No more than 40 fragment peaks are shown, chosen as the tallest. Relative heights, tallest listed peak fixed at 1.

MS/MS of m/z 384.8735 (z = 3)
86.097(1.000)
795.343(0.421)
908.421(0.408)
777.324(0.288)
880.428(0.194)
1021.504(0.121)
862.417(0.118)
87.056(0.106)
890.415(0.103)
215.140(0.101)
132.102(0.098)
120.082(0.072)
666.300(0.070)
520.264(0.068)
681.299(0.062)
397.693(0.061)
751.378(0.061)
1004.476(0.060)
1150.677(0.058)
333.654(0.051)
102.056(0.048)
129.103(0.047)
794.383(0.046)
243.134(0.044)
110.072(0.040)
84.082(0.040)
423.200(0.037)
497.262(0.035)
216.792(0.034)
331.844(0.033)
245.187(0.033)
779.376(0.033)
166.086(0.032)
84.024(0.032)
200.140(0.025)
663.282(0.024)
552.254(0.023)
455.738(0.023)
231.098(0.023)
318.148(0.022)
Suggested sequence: LEEERHNLI [0.98]
PTMs: none | Formula: C49H81N15O17 | Precursor error: +4.5 ppm | Matched intensity: 61% | Backbone bonds with an ion: 5 of 8 | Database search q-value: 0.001 | Source protein: Splicing factor 1 (SF1, Q15637) | Species: Homo sapiens
Labelled peaks:
86.097(1.000) L/I immonium
795.343(0.421) none
908.421(0.408) b_7
777.324(0.288) none
880.428(0.194) a_7
1021.504(0.121) b_8
862.417(0.118) none
87.056(0.106) N immonium
890.415(0.103) b_7-H2O
215.140(0.101) a_2
132.102(0.098) y_1
120.082(0.072) none
666.300(0.070) none
520.264(0.068) y_8 2+
681.299(0.062) none
397.693(0.061) b_6 2+
751.378(0.061) none
1004.476(0.060) b_8-NH3
1150.677(0.058) none
333.654(0.051) none
102.056(0.048) E immonium
129.103(0.047) none
794.383(0.046) b_6
243.134(0.044) b_2
110.072(0.040) H immonium
84.082(0.040) none
423.200(0.037) none
497.262(0.035) none
216.792(0.034) none
331.844(0.033) none
245.187(0.033) y_2
779.376(0.033) none
166.086(0.032) none
84.024(0.032) none
200.140(0.025) none
663.282(0.024) none
552.254(0.023) int(EERH)
455.738(0.023) y_7 2+
231.098(0.023) none
318.148(0.022) none

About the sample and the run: Species sampled: Homo sapiens. Protease: none. Tandem mass spectra were obtained on orbitrap.